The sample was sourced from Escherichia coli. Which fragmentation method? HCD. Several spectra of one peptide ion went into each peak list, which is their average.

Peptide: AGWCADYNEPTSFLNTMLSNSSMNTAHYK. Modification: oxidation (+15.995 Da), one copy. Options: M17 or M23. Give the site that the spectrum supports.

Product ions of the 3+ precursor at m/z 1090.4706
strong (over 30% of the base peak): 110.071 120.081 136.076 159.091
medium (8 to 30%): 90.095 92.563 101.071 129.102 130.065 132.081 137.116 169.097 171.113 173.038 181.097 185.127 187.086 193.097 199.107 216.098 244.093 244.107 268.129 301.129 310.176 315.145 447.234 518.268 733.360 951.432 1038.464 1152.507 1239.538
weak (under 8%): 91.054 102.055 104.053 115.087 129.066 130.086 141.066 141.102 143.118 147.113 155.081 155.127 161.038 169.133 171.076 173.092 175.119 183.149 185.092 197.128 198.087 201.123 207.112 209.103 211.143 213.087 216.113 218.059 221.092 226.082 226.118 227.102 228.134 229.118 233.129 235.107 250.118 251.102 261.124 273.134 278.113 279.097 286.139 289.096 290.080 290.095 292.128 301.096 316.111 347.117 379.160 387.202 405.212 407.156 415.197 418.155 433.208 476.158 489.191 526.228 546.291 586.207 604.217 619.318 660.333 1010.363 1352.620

On the basis of y_8 at 951.432, y_9 at 1038.464 and y_11 at 1239.538, the site that fits is M17, not M23. M17 is the site: AGWCADYNEPTSFLNTM(ox)LSNSSMNTAHYK.

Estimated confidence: very high
Annotated peaks: 101.071 (a_2), 102.055 (E immonium), 104.053 (M immonium), 110.071 (H immonium), 120.081 (F immonium), 129.066 (b_2), 129.102 (y_1-H2O), 130.086 (y_1-NH3), 136.076 (Y immonium), 147.113 (y_1), 155.081 (internal TA-H2O), 159.091 (W immonium), 171.113 (internal PT-CO), 173.092 (internal TA), 181.097 (internal PT-H2O), 198.087 (internal NT-H2O), 199.107 (internal PT), 201.123 (internal LS), 207.112 (internal SF-CO), 209.103 (internal AH), 216.098 (internal NT), 216.113 (internal GW-CO), 226.082 (internal NE-H2O), 227.102 (internal EP), 228.134 (internal LN), 233.129 (internal M(ox)L-CO), 235.107 (internal SF), 244.093 (internal NE), 244.107 (internal GW), 250.118 (internal YN-CO), 251.102 (internal DY-CO), 261.124 (internal M(ox)L), 268.129 (internal PTS-H2O), 273.134 (internal HY-CO), 278.113 (internal YN), 279.097 (internal DY), 286.139 (internal PTS), 290.080 (internal CAD), 290.095 (internal WC), 301.129 (internal HY), 310.176 (y_2), 315.145 (b_3), 347.117 (internal GWC), 407.156 (internal YNE), 418.155 (b_4), 433.208 (internal PTSF), 447.234 (y_3), 476.158 (internal WCAD), 489.191 (b_5), 518.268 (y_4), 546.291 (internal PTSFL), 586.207 (b_6-H2O), 604.217 (b_6), 619.318 (y_5), 660.333 (internal PTSFLN), 733.360 (y_6), 951.432 (y_8), 1010.363 (b_9), 1038.464 (y_9), 1152.507 (y_10), 1239.538 (y_11), 1352.620 (y_12)